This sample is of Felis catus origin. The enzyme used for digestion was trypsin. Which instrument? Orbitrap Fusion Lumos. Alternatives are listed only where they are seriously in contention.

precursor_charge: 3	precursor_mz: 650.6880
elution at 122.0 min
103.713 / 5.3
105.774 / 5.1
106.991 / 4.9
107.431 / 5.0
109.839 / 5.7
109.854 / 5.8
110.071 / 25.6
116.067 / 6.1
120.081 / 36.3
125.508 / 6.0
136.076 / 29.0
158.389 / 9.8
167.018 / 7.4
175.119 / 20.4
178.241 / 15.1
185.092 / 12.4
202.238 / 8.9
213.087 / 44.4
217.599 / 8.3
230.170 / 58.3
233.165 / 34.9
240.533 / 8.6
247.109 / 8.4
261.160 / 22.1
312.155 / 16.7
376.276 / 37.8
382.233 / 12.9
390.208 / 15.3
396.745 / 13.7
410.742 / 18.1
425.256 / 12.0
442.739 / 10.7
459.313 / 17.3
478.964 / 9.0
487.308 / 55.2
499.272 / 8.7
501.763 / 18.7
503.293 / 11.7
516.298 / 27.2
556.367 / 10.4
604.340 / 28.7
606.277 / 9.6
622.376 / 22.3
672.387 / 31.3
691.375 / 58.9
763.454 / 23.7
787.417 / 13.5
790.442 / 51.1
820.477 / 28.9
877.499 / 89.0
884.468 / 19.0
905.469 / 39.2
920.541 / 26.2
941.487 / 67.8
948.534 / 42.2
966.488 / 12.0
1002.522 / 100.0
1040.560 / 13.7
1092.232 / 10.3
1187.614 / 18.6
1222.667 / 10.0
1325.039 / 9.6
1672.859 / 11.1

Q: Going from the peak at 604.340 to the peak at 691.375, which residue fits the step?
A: Here the gap is 87.035, a match for serine (S) with its residue mass of 87.032.

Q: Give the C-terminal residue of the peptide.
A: That is arginine (R).

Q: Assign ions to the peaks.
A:
175.12 y1 +R
390.21 y4 +TGG
503.29 y5 +L
604.34 y6 +T
691.38 y7 +S
790.44 y8 +V
905.47 y9 +D
1002.52 y10 +P
501.76 y10^2
487.31 b3 +[+229.1629]-GSI
763.45 b5 +YI
820.48 b6 +G
877.50 b7 +G
948.53 b8 +A
459.31 a3
920.54 a8
185.09 int(PD-CO)
213.09 int(PD)
312.16 int(PDV)
136.08 Y immonium
230.17 whole tag

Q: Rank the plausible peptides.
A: [+229.1629]-GSIYIGGAPDVSTLTGGR, 0.99

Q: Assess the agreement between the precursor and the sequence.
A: The deviation from the calculated m/z of 650.6880 is 0.0 ppm.